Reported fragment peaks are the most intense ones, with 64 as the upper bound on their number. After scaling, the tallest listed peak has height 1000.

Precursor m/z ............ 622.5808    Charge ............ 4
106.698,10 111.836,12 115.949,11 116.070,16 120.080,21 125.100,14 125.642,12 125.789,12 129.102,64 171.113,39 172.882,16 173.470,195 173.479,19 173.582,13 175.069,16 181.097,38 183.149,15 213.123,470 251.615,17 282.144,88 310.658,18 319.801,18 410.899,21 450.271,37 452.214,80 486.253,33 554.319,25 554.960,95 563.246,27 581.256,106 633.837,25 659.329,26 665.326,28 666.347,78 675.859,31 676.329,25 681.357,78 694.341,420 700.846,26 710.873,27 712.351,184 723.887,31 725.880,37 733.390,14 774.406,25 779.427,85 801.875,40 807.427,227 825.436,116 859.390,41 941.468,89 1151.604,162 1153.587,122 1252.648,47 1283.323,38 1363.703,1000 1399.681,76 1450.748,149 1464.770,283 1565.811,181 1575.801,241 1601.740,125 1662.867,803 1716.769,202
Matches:
1. EPKDEILPTTPISEQKGGKPEPP: 90%
Modified residues: none
Formula: C110H179N27O38
Precursor error: +1.5 ppm
Explained intensity: 65%
Backbone bonds with an ion: 10 of 22
Protein: Small ribosomal subunit protein uS3 (RPS3, P23396)
Position in protein: 212-234
Precursor neutral mass: 2486.294 Da
Order taken from the database: E1-I6, S13-K16, G17-E21
Peak annotations:
* 116.070 = y1+
* 213.123 = y2+
* 681.357 = y7+
* 1153.587 = y11+
* 633.837 = y12++
* 1363.703 = y13+
* 1464.770 = y14+
* 1565.811 = y15+
* 1662.867 = y16+
* 554.960 = y16+++
* 712.351 = b6+
* 825.436 = b7+
* 723.887 = y14-H2O++
* 774.406 = y15-H2O++
* 452.214 = b4-H2O+
* 581.256 = b5-H2O+
* 694.341 = b6-H2O+
* 807.427 = b7-H2O+
* 486.253 = int KDEI

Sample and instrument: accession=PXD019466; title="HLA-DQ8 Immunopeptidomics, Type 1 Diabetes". The biological material was derived from Homo sapiens. Recorded for this sample: material: B lymphoblastoid cells (EBV-transformed), HLA-DQ8 immunopurified peptides; extract: anti-HLA-DQ immunoaffinity, acid elution. Enzyme: none (no digestion step). Acquisition instrument: Orbitrap Fusion.